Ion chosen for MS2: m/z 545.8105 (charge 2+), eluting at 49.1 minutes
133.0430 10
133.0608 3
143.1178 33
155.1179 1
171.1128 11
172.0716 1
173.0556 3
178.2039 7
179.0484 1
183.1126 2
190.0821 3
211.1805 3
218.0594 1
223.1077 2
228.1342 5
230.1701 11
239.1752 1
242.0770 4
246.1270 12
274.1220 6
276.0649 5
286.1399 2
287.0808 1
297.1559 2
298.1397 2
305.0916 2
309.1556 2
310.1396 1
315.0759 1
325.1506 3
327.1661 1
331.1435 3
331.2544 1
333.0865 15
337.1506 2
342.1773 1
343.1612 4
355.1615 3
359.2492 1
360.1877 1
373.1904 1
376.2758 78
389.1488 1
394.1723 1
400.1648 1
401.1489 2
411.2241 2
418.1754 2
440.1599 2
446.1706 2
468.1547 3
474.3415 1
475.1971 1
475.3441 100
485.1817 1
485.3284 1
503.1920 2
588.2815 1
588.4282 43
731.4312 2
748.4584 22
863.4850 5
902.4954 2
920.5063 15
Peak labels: 376.2758 (y1) | 475.3441 (y2) | 588.4282 (y3) | 748.4584 (y4) | 863.4850 (y5) | 920.5063 (y6) | 171.1128 (b2) | 228.1342 (b3) | 343.1612 (b4) | 503.1920 (b5) | 359.2492 (y1-NH3) | 731.4312 (y4-NH3) | 902.4954 (y6-H2O) | 325.1506 (b4-H2O) | 485.1817 (b5-H2O) | 143.1178 (a2) | 475.1971 (a5) | 173.0556 (internal GD) | 246.1270 (internal C(+57.02)L-CO) | 274.1220 (internal C(+57.02)L) | 276.0649 (internal DC(+57.02)) | 286.1399 (internal LGD) | 333.0865 (internal GDC(+57.02)) | 373.1904 (internal C(+57.02)LV) | 389.1488 (internal DC(+57.02)L) | 446.1706 (internal LGDC(+57.02)) | 133.0430 (C(cam) immonium) | 230.1701 (intact tag)
Top candidate: GLGDC(+57.02)LVK(+229.16)
Posterior probability: 0.99
Lower-ranked matches: none
Formula: C44[13C]4H84N11[15N]O14S
Monoisotopic mass: 1089.6055 Da
Error: +0.8 ppm
Share of listed intensity explained: 85%
Bond coverage: 6 of 7
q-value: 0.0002
Protein: ADP/ATP translocase 2 (Slc25a5, P51881)
Organism: Mus musculus
Neutral mass: 1089.606 Da

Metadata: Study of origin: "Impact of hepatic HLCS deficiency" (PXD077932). Sample origin: Mus musculus. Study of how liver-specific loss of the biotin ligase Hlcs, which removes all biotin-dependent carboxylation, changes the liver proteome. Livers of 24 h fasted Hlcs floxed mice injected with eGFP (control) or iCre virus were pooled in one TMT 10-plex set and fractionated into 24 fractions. Recorded for this sample: run type: fraction series; material: liver; genotype: Hlcs floxed; time: 24 h fasted; tmt mix: eGFP-injected control and iCre-injected Hlcs liver knockout; fraction: 18. The sample was digested using trypsin. The measurements used Orbitrap Fusion Lumos as the mass spectrometer and HCD for fragmentation.